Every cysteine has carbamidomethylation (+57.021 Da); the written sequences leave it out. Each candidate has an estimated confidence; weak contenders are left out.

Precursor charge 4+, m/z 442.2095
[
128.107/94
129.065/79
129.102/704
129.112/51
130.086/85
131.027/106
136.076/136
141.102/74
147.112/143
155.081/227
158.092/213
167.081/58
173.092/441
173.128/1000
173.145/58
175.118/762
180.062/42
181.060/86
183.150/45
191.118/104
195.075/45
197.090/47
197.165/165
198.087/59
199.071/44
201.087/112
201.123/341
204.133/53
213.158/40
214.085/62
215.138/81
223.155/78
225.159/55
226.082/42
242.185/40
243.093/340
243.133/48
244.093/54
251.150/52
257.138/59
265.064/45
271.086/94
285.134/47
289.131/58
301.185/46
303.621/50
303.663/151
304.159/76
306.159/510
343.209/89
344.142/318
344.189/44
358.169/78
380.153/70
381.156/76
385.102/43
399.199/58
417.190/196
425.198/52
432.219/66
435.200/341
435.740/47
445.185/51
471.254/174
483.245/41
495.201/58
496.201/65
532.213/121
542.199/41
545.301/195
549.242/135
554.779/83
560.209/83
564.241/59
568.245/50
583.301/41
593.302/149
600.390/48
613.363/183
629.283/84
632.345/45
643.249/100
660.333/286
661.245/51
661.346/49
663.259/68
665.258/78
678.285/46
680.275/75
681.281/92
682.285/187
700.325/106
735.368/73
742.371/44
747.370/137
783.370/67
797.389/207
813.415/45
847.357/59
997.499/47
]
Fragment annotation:
m/z 175.118: y1
m/z 306.159: y2
m/z 435.200: y3
m/z 549.242: y4
m/z 678.285: y5
m/z 242.185: b2
m/z 435.740: b7++
m/z 471.254: b8++
m/z 158.092: y1-NH3
m/z 289.131: y2-NH3
m/z 417.190: y3-H2O
m/z 532.213: y4-NH3
m/z 225.159: b2-NH3
m/z 483.245: b4-NH3
m/z 129.112: Imm-R
Ranking:
1) KIEEVRDAM(ox)ENEMR, 99%
Molecular formula: C70H120N22O27S2
Theoretical neutral mass: 1764.8135 Da
Error: -2.6 ppm
Explained intensity: 22%

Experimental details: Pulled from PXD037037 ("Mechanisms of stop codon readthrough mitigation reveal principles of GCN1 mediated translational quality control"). Species in the dataset: Caenorhabditis elegans and Homo sapiens. Cleaved with trypsin. Peptides were fragmented with HCD and the spectra were recorded on Q Exactive HF.